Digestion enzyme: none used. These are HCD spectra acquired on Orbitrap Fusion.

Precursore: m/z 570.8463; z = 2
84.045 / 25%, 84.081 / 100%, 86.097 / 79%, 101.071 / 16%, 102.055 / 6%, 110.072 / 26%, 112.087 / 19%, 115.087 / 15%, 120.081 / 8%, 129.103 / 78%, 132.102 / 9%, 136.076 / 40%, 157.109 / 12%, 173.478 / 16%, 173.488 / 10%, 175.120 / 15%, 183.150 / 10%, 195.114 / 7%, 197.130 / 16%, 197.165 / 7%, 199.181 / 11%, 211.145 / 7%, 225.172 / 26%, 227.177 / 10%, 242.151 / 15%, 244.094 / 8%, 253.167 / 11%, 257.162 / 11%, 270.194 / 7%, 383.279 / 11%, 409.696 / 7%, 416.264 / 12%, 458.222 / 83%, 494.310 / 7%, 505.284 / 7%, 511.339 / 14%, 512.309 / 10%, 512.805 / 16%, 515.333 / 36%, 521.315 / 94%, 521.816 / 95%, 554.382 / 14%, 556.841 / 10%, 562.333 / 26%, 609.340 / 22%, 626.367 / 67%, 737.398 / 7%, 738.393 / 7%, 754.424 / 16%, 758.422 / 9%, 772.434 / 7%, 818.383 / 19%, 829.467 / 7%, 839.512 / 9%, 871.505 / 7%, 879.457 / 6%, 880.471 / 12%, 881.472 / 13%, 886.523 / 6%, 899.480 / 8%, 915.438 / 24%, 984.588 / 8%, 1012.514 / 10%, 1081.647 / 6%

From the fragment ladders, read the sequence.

Precursor neutral mass is 1139.678 Da (m/z 570.8463, charge state 2+).

Here is the y series, read from the C-terminus and starting from water plus a proton (19.018):
y? 515.333: +496.315 = residues left unassigned
y? 758.422: +243.089 = a gap consistent with D + Q, or E + N, or G + W
y? 871.505: +113.083 = L/I
y? 984.588: +113.083 = L/I
Beyond the last y ion, up to the whole peptide (MH+): 156.10 = R

b-ion ladder, read starting at the N-terminus, from a single proton (1.007):
b2 270.194: +269.187 = a gap consistent with L/I + R
b3 383.279: +113.085 = L/I
b4 511.339: +128.060 = Q
b5 626.367: +115.028 = D
b6 754.424: +128.057 = Q
MH+ minus water minus the last b ion: 368.25 = residues left unassigned

Putting the steps together: RLLQDQ(368.25 Da). This is not a full sequence. I and L are not distinguished.

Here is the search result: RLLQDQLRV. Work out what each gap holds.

Gap 368.25 -> LRV (368.254)
The peptide's calculated mass is 1139.677 Da.

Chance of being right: 0.99
Peak assignments: 84.045 imm. Q-NH3, 86.097 imm. L/I, 101.071 imm. Q, 112.087 imm. R-NH3, 253.167 b2-NH3, 257.162 y2-NH3, 270.194 b2, 383.279 b3, 494.310 b4-NH3, 511.339 b4, 512.309 b8++, 515.333 y4, 562.333 prec-NH3++, 609.340 b5-NH3, 626.367 b5, 737.398 b6-NH3, 754.424 b6, 758.422 y6, 871.505 y7, 984.588 y8